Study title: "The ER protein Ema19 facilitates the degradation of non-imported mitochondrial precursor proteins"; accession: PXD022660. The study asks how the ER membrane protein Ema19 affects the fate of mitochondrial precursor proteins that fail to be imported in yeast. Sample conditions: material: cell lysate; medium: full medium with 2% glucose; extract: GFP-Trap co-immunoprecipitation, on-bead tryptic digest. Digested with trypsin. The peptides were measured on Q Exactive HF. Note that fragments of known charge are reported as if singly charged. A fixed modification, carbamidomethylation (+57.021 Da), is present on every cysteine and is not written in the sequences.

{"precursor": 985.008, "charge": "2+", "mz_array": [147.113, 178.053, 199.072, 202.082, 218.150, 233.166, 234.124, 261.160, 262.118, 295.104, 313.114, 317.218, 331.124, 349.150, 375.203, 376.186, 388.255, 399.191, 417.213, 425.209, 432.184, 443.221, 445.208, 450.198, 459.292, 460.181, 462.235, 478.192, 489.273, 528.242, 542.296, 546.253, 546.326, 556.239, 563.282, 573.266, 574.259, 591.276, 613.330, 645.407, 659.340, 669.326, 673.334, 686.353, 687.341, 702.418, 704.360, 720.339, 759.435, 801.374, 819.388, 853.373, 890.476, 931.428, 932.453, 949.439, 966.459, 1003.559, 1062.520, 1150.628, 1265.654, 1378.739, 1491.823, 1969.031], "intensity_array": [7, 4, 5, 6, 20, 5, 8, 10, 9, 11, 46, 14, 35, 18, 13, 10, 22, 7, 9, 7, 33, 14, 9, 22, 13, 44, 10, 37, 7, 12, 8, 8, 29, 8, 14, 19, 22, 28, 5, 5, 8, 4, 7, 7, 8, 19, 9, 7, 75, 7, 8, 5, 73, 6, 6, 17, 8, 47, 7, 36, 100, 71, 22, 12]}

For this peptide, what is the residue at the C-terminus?
Lysine, written K.

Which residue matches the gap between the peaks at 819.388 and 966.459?
Delta = 147.071; match: phenylalanine (F) (residue mass 147.068).

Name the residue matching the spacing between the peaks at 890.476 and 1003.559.
Gap 113.083: leucine or isoleucine (L/I), residue mass 113.084.

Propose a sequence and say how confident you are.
{"ESNFLIDFLMGGVSAAVAK": "firm, 99%"}

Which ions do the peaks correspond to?
147.11 y1+
218.15 y2+
317.22 y3+
388.26 y4+
459.29 y5+
546.33 y6+
702.42 y8+
759.44 y9+
890.48 y10+
1003.56 y11+
1150.63 y12+
1265.65 y13+
1378.74 y14+
1491.82 y15+
331.12 b3+
478.19 b4+
591.28 b5+
704.36 b6+
819.39 b7+
966.46 b8+
199.07 b2-H2O+
313.11 b3-H2O+
460.18 b4-H2O+
573.27 b5-H2O+
686.35 b6-H2O+
687.34 b6-NH3+
801.37 b7-H2O+
1062.52 b9-NH3+
450.20 a4+
563.28 a5+
202.08 int. SN
233.17 int. FL-CO
234.12 int. NF-CO
261.16 int. FL
262.12 int. NF
349.15 int. SNF
375.20 int. NFL
376.19 int. IDF
462.24 int. SNFL
489.27 int. FLID